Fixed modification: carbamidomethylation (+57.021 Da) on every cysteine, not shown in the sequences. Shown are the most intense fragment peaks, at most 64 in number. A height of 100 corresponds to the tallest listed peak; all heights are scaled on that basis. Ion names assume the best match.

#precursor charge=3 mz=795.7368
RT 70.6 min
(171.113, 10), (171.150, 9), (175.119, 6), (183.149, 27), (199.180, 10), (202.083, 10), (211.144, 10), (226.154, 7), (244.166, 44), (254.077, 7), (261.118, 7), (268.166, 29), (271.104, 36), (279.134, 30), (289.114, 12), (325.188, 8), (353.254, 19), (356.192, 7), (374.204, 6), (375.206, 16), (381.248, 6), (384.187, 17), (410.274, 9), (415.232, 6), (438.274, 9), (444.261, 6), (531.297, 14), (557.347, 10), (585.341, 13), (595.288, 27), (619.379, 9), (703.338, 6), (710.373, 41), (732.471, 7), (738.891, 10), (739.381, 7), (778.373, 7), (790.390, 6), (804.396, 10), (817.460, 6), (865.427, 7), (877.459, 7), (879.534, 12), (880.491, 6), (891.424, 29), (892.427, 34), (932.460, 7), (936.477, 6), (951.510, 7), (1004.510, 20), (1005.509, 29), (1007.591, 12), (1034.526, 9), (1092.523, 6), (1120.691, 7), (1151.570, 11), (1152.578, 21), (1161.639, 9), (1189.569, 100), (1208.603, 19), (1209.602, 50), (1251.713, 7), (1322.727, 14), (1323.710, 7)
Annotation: 171.113 -> b2, 619.379 -> y6, 732.471 -> y7, 877.459 -> y16²⁺, 879.534 -> y8, 1007.591 -> y9, 1034.526 -> y19²⁺, 1120.691 -> y10, 1251.713 -> y11, 1322.727 -> y12
Assignment: VAM[+15.9949]QDATAQMAMLQFISSGLKK (prob. 70%); else VAMQDATAQM[+15.9949]AMLQFISSGLKK (prob. 15%)
The fragments leave the site open.
Protein: Aconitate hydratase, mitochondrial (PSYICH_LOCUS15597, A0A9P0GMS2)
Position in protein: 102-123
Protein's organism: Psylliodes chrysocephalus
Observed mass: 2384.189 Da
Probably mixed in: LGPLGFLSTGDGVMPK [z=2] - 244.166 -> y2, 268.166 -> b3, 375.206 -> y3, 381.248 -> b4, 438.274 -> b5, 531.297 -> y5, 585.341 -> b6, 804.396 -> y8, 891.424 -> y9, 1004.510 -> y10, 1208.603 -> y12

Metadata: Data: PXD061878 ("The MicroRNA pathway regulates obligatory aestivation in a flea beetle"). The sample was sourced from Psylliodes chrysocephalus. The sample: material: whole body, adult females (pool of 4). The proteins had been digested by trypsin. Instrument and fragmentation method: Q Exactive, HCD.